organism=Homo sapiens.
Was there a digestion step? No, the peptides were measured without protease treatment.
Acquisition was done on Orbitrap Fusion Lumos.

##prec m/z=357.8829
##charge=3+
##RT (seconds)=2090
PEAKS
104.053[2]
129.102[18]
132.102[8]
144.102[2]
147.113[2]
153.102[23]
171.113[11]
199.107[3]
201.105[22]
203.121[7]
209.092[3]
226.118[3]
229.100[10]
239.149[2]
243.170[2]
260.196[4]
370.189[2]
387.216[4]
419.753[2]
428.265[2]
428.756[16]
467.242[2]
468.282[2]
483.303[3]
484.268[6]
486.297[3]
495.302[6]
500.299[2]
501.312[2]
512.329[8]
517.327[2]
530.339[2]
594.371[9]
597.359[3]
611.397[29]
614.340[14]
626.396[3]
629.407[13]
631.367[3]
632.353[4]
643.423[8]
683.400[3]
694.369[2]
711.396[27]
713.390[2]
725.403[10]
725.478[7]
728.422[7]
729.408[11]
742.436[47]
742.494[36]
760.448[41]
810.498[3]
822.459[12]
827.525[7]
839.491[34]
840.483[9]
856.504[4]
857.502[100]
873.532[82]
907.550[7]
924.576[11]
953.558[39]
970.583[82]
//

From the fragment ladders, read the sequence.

The precursor appears at m/z 357.8829 with charge 3+; its neutral mass is 1070.627 Da.

y ions, from the C-terminus, starting at water plus a proton (19.018):
y1 132.102: +113.084 = L/I
y2 260.196: +128.094 = K
y? 643.423: +383.227 = a gap that this step does not resolve
y? 742.494: +99.071 = V
y? 873.532: +131.038 = M
y? 970.583: +97.051 = P
What remains between the final y ion and the whole peptide (MH+)? 101.05 = T

These steps get as far as TPMV{383.227}KL, leaving the gaps open. L = Leu or Ile.

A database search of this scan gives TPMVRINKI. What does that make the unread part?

- RIN: calculated 383.228, observed 383.227
Total: 1070.627 Da calculated, 1070.627 Da from the precursor.

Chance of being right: 98%
Peak labels:
| m/z | ion |
|---|---|
| 970.583 | y8 |
| 873.532 | y7 |
| 953.558 | y8-NH3 |
| 742.494 | y6 |
| 711.396 | internal-PMVRIN |
| 428.756 | y7-NH3++ |
| 171.113 | a2 |
| 512.329 | internal-RINK |
| 643.423 | y5 |
| 132.102 | y1 |
| 484.268 | internal-PMVR |
| 387.216 | internal-MVR |
| 856.504 | y7-NH3 |
| 260.196 | y2 |
| 199.107 | b2 |
| 626.396 | y5-NH3 |
| 483.303 | internal-VRIN |
| 104.053 | Imm-M |
| 500.299 | internal-MVRI |
| 243.170 | y2-NH3 |